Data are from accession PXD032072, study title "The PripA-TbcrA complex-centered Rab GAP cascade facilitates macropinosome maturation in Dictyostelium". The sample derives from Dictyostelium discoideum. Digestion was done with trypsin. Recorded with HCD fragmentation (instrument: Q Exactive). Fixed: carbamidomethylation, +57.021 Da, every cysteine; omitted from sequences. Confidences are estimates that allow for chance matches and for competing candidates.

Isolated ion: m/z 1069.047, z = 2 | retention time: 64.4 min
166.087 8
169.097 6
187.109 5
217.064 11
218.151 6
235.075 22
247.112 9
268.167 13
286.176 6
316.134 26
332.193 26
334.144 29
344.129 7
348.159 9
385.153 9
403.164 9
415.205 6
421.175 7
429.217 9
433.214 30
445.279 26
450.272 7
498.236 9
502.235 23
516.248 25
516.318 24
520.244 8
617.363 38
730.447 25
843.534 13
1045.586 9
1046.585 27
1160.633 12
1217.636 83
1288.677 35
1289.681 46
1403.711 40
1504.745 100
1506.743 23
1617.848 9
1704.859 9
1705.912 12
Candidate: VSVM[Oxidation]SITDAGDSDILTALNAK
Reliability: very high
Other contenders: none
Modifications: oxidation on M4
Calculated monoisotopic mass: 2136.0620 Da
Explained intensity: 83%
Bonds covered: 17 of 20
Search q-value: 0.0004
From protein: Large ribosomal subunit protein eL30 (rpl30, Q55BS9)
Protein positions: 91-111
Taxon: Dictyostelium discoideum
Peak annotations:
1504.745	y15
1217.636	y12
1289.681	y13 M+1
1403.711	y14
617.363	y6
1288.677	y13
433.214	b4
334.144	int SVM[Oxidation]
445.279	y4
316.134	int SVM[Oxidation]-H2O
332.193	y3
730.447	y7
516.318	y5
502.235	b5-H2O
235.075	int M[Oxidation]S
268.167	b3-H2O
843.534	y8
1160.633	y11
217.064	int M[Oxidation]S-H2O
1704.859	y17
348.159	int M[Oxidation]SI
1045.586	y10
247.112	int VM[Oxidation]
1617.848	y16
520.244	b5
421.175	int SVM[Oxidation]S
218.151	y2
415.205	b4-H2O
286.176	b3
169.097	b2-H2O
187.109	b2